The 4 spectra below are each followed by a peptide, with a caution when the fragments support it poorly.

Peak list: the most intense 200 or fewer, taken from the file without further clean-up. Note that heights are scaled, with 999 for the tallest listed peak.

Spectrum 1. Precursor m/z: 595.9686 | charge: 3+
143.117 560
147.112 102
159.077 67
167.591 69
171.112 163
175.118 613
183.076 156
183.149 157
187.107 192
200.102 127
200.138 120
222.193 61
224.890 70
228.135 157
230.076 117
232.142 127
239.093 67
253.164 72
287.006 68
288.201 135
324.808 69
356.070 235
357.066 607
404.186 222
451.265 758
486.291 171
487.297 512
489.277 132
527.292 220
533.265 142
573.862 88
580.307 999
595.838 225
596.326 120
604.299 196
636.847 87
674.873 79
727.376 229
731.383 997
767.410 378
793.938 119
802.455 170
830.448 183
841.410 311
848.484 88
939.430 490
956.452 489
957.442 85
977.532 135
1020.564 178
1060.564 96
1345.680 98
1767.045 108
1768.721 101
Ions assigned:
y1: 175.118
internal-DN: 230.076
b2-NH3: 253.164
y2: 288.201
y3: 451.265
b4: 527.292
y4: 580.307
y5: 727.376
b6: 731.383
a7: 802.455
b7: 830.448
y6: 841.410
y7: 956.452
Putative peptide: LREQFGVDNFEYLR, confident
Chemical formula: C81H120N22O24; Precursor error: -0.3 ppm

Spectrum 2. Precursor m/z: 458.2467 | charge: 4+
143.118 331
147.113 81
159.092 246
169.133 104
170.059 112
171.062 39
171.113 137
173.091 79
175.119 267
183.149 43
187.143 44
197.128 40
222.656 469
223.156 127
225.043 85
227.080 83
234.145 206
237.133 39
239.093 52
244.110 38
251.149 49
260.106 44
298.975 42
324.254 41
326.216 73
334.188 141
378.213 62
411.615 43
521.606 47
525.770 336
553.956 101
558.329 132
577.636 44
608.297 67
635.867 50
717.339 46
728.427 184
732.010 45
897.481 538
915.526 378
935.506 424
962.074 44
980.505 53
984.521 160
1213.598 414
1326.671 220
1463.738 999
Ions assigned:
a2: 143.118
internal-PV-CO: 169.133
b2: 171.113
y1: 175.119
internal-PV: 197.128
y3++: 222.656
internal-HL-CO: 223.156
internal-VH: 237.133
internal-HL: 251.149
internal-PVH: 334.188
y12+++: 521.606
y8++: 525.770
y13+++: 553.956
y14+++: 577.636
y7: 935.506
y9: 1213.598
y10: 1326.671
y11: 1463.738
Putative peptide: VAPVHLYN[Deamidated]NYVDIRR, fairly confident; VAPVHLYNN[Deamidated]YVDIRR, doubtful
Chemical formula: C83H128N24O23; Precursor error: -0.4 ppm

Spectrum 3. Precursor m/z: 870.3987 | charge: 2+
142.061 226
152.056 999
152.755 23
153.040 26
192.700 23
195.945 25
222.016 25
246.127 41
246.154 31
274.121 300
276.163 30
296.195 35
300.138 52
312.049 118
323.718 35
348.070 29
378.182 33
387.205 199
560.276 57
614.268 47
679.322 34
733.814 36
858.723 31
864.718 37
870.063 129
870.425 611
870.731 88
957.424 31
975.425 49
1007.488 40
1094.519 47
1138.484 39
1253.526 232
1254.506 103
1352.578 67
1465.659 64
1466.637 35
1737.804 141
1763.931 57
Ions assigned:
a2: 246.127
b2: 274.121
b3: 387.205
y7: 679.322
y11: 1138.484
y13: 1352.578
y14: 1465.659
Putative peptide: LC[Carbamidomethyl]LVDENSEAGSSETK with an M+1 precursor, fairly confident
Chemical formula: C69H115N19O31S

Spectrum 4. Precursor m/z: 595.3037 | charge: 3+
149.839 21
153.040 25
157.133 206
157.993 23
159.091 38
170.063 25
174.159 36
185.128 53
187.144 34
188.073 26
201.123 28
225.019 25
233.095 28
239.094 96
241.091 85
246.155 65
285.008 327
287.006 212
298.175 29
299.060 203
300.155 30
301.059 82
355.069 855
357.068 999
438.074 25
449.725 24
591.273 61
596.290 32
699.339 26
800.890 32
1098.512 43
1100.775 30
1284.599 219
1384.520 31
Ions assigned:
a2: 157.133
imm W: 159.091
b2: 185.128
y2: 246.155
y7++: 449.725
y5: 591.273
y11++: 699.339
y9: 1098.512
y10: 1284.599
Putative peptide: ALTTIWAEH[Carbamidomethyl]LSEEAR, leaning

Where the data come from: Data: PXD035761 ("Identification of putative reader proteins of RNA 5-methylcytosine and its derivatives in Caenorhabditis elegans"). Material from Caenorhabditis elegans was analysed. The enzyme used for digestion was trypsin. Instrument for these spectra: Q Exactive. Where isotope peaks gave a fragment's charge, it was converted to its singly charged m/z.